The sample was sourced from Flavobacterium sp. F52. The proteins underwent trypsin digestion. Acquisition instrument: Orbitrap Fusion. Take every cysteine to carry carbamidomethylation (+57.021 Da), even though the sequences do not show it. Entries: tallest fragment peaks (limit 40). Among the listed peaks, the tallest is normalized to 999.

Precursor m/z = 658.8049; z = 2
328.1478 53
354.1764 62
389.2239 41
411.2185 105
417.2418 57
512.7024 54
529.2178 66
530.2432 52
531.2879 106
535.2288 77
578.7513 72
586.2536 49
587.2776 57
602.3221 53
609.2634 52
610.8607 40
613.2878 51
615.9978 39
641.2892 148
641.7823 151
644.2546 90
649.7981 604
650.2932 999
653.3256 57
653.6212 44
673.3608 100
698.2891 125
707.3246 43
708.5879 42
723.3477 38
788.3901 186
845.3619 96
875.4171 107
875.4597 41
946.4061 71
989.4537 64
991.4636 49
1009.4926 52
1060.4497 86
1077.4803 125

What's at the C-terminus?
Residue: arginine (R).

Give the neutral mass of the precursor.
Evaluating 2 × (m/z − 1.00728) gives 1315.595 Da.

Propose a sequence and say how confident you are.
QKNTFYNMDR [very high]

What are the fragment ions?
354.18 [b_3-NH3]; 535.23 [y_4]; 649.80 [prec-H2O++]; 650.29 [prec-NH3++]; 698.29 [y_5]; 845.36 [y_6]; 946.41 [y_7]; 1060.45 [y_8]

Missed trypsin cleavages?
1 left uncut: after K2.

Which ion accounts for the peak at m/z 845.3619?
mz=845.3619; ion=y_6; description=the last 6 residues (FYNMDR), charge 1+